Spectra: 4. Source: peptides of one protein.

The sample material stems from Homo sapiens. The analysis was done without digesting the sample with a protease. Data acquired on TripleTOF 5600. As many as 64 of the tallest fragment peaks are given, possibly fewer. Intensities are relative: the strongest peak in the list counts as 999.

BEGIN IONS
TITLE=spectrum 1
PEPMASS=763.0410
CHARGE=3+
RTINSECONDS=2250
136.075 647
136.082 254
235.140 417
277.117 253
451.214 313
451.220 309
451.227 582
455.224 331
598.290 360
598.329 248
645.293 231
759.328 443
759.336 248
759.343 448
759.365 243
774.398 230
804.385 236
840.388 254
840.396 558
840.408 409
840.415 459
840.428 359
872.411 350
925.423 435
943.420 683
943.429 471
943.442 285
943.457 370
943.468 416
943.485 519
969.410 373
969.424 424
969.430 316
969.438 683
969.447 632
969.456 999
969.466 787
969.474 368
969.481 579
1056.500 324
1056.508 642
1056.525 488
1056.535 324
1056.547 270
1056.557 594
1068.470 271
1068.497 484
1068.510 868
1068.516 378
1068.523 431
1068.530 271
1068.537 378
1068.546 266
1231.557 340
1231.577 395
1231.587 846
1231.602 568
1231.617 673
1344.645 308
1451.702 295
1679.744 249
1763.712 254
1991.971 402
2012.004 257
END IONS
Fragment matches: 451.23 = y3, 598.29 = y4, 840.40 = y6, 969.44 = y7, 1068.51 = y8, 1231.58 = y9, 1344.65 = y10, 645.29 = b6, 759.33 = b7, 872.41 = b8, 943.44 = b9, 1056.54 = b10, 277.12 = y2-H2O, 925.42 = b9-H2O, 136.08 = imm(Y)
Best hit: GSQKDENLALYVENQFREF
Assignment confidence: 99%

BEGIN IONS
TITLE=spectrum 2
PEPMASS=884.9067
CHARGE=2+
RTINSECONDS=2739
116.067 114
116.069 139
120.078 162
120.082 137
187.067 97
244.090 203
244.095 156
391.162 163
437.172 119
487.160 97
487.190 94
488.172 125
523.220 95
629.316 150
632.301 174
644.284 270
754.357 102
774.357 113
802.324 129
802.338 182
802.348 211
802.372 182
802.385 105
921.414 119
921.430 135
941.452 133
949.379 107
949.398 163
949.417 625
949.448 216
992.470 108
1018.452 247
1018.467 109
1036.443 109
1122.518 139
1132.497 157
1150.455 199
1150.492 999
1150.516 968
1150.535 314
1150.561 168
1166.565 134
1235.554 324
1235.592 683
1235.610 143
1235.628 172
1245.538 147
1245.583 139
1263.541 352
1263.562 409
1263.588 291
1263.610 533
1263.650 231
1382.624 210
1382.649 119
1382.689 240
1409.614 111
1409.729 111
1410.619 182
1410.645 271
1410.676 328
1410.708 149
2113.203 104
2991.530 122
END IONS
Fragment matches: 116.07 = y1, 488.17 = b4, 644.28 = b5, 802.35 = b7, 949.42 = b8, 1036.44 = b9, 1150.49 = b10, 1263.59 = b11, 632.30 = b11^2, 1410.65 = b12, 802.37 = y8-H2O, 949.45 = y9-H2O, 1263.61 = y12-H2O, 1018.45 = b9-H2O, 1132.50 = b10-H2O, 1245.58 = b11-H2O, 754.36 = b14-NH3^2, 774.36 = a7, 921.43 = a8, 1235.59 = a11, 1382.65 = a12, 244.09 = int. GGE, 391.16 = int. FGGE, 120.08 = imm(F)
Best hit: [+42.0106]-MDQARSAFSNLFGGEP
Assignment confidence: 99%

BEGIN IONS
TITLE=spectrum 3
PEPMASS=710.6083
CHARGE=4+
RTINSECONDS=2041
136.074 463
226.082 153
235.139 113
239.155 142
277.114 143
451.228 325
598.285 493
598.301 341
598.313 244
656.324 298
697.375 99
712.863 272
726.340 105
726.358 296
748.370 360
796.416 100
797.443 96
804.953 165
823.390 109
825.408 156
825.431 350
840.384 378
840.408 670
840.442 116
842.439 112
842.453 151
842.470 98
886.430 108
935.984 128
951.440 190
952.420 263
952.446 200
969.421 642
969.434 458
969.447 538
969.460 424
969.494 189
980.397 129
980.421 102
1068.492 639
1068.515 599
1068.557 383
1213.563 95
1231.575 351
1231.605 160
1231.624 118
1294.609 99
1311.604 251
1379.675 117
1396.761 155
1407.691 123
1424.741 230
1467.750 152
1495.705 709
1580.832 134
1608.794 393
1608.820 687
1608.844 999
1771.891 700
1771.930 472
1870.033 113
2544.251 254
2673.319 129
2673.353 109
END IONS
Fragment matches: 451.23 = y3, 598.30 = y4, 726.36 = y5, 840.41 = y6, 969.45 = y7, 1068.52 = y8, 1231.58 = y9, 697.38 = b7, 825.43 = b8, 1068.56 = b10, 1311.60 = b12, 656.32 = b12^2, 1424.74 = b13, 712.86 = b13^2, 1495.71 = b14, 748.37 = b14^2, 1608.84 = b15, 1771.89 = b16, 886.43 = b16^2, 935.98 = b17^2, 277.11 = y2-H2O, 823.39 = y6-NH3, 951.44 = y7-H2O, 952.42 = y7-NH3, 1213.56 = y9-H2O, 1294.61 = b12-NH3, 1407.69 = b13-NH3, 796.42 = b15-NH3^2, 1467.75 = a14, 1580.83 = a15, 136.07 = imm(Y), 952.45 = y7-H2O M+1
Best hit: VPREAGSQKDENLALYVENQFREF
Assignment confidence: 99%

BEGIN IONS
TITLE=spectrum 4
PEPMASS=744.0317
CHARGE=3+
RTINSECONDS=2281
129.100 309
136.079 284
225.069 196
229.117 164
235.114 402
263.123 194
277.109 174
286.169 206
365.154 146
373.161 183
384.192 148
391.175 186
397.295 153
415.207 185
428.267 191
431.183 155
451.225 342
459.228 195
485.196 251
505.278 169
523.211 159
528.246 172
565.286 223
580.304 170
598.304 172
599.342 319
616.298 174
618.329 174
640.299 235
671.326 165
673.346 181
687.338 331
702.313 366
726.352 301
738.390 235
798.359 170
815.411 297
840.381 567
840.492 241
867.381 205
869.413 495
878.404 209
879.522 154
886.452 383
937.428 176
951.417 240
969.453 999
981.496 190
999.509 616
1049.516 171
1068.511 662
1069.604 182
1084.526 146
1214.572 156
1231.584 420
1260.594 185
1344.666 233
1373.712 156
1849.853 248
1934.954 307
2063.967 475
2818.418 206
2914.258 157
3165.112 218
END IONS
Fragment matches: 451.23 = y3, 598.30 = y4, 726.35 = y5, 840.38 = y6, 969.45 = y7, 1068.51 = y8, 1231.58 = y9, 616.30 = y9^2, 1344.67 = y10, 459.23 = b4, 702.31 = b6, 815.41 = b7, 886.45 = b8, 999.51 = b9, 277.11 = y2-H2O, 580.30 = y4-H2O, 951.42 = y7-H2O, 1214.57 = y9-NH3, 798.36 = b7-NH3, 869.41 = b8-NH3, 981.50 = b9-H2O, 1373.71 = b12-NH3, 687.34 = b12-NH3^2, 738.39 = p-NH3^3, 229.12 = int. VE, 505.28 = int. LYVE, 136.08 = imm(Y)
Best hit: SQKDENLALYVENQFREF
Assignment confidence: 99%

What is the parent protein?
Transferrin receptor protein 1 (TFRC, P02786).

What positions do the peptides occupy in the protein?
MDQARSAFSNLFGGEP (2-17), VPREAGSQKDENLALYVENQFREF (153-176), GSQKDENLALYVENQFREF (158-176), SQKDENLALYVENQFREF (159-176).

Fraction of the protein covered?
They account for 40 of the protein's 760 residues (5%).